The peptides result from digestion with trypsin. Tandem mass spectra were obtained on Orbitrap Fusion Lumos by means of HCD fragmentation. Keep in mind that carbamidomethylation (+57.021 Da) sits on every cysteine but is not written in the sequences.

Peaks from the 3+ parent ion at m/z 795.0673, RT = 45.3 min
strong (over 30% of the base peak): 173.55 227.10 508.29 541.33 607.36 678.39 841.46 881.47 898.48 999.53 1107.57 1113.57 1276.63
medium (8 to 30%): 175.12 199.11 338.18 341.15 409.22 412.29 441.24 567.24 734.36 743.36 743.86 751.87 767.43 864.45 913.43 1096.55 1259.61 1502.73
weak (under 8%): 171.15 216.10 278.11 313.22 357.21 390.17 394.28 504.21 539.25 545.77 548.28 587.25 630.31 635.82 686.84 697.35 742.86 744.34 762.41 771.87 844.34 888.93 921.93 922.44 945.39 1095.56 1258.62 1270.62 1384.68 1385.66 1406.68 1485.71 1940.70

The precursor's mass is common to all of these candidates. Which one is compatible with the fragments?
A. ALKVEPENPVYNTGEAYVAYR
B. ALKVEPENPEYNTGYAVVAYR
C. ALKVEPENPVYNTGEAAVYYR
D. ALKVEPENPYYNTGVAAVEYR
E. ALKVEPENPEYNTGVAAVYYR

B
Matched ions (b and y): 13 for A, 28 for B, 11 for C, 12 for D and 23 for E.

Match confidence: confident
Matched peaks: y8 = 898.48, y6 = 678.39, y10 = 1113.57, b8 = 881.47, b5 = 541.33, y4 = 508.29, y9 = 999.53, y7 = 841.46, y5 = 607.36, y11 = 1276.63, internal EP = 227.10, b10 = 1107.57, internal PEN = 341.15, y3 = 409.22, b13^2 13C = 743.86, y13^2 = 751.87, y11-NH3 = 1259.61, b4 = 412.29, b13^2 = 743.36, internal EP-CO = 199.11, y13 = 1502.73, b8-NH3 = 864.45, y10-NH3 = 1096.55, b8^2 = 441.24, b7 = 767.43, internal PENPE = 567.24, y2 = 338.18, y16-NH3^2 = 913.43, y1 = 175.12, b13-H2O^2 = 734.36, internal PEY = 390.17, b11 = 1270.62, y16^2 13C = 922.44, y10-H2O = 1095.56, internal NPEY = 504.21, internal KVE = 357.21, y13-H2O^2 = 742.86, internal NT = 216.10, b4-H2O = 394.28, y16^2 = 921.93, y11-NH3^2 = 630.31, y11-H2O = 1258.62, b12 = 1384.68, b11^2 = 635.82, b14^2 = 771.87, b10-NH3^2 = 545.77, b13 = 1485.71, b3 = 313.22, internal YN = 278.11, b16^2 = 888.93, y10-H2O^2 = 548.28